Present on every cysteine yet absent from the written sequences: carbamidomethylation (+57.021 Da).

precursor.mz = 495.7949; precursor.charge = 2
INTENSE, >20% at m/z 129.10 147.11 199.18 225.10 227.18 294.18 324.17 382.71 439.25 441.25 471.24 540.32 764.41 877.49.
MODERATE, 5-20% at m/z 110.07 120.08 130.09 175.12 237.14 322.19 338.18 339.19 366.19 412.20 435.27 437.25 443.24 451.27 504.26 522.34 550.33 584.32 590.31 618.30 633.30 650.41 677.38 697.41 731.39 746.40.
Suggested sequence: LLSHVFFK [very high, 99%]
Modifications: none; Chemical formula: C50H75N11O10; Monoisotopic mass: 989.5698 Da; Bonds covered: 7 of 7; Organism: Homo sapiens
Explained peaks: 764.41 (y6), 199.18 (a2), 324.17 (internal-SHV), 441.25 (y3), 225.10 (internal-SH), 540.32 (y4), 382.71 (y6++), 471.24 (internal-SHVF), 877.49 (y7), 147.11 (y1), 227.18 (b2), 129.10 (y1-H2O), 294.18 (y2), 439.25 (y7++), 339.19 (y5++), 677.38 (y5), 120.08 (immonium F), 130.09 (y1-NH3), 110.07 (immonium H), 437.25 (internal-LSHV), 338.18 (internal-LSH), 550.33 (b5), 746.40 (y6-H2O), 697.41 (b6), 237.14 (internal-HV), 451.27 (b4), 522.34 (a5)

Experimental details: Organism: Homo sapiens. Fragmentation technique: HCD.